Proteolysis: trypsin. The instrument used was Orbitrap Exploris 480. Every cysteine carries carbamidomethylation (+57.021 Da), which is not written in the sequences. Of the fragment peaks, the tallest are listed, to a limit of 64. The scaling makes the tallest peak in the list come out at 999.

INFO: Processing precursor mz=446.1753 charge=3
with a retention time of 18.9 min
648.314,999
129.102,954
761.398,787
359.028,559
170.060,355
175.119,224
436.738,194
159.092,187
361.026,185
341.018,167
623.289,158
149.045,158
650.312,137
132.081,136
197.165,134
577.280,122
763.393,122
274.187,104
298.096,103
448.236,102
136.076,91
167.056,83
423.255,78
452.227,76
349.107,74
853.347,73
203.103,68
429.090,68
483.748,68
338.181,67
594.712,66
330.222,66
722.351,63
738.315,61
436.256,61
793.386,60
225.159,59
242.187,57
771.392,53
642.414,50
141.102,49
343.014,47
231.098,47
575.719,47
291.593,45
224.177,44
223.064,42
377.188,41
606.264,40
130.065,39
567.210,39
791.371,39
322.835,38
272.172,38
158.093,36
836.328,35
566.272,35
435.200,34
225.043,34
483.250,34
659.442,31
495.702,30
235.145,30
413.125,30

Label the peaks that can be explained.
136.076 [immonium Y] | 158.093 [y1-NH3] | 159.092 [immonium W] | 175.119 [y1] | 338.181 [y2] | 349.107 [b5-NH3(2+)] | 435.200 [y3-NH3] | 452.227 [y3] | 495.702 [y8(2+)] | 566.272 [y4] | 567.210 [y9-NH3(2+)] | 575.719 [y9(2+)] | 606.264 [y5-NH3] | 623.289 [y5] | 738.315 [y6] | 836.328 [y7-NH3] | 853.347 [y7]

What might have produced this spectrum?
WCHDN[+0.9840]GNNYR (confidence 99%)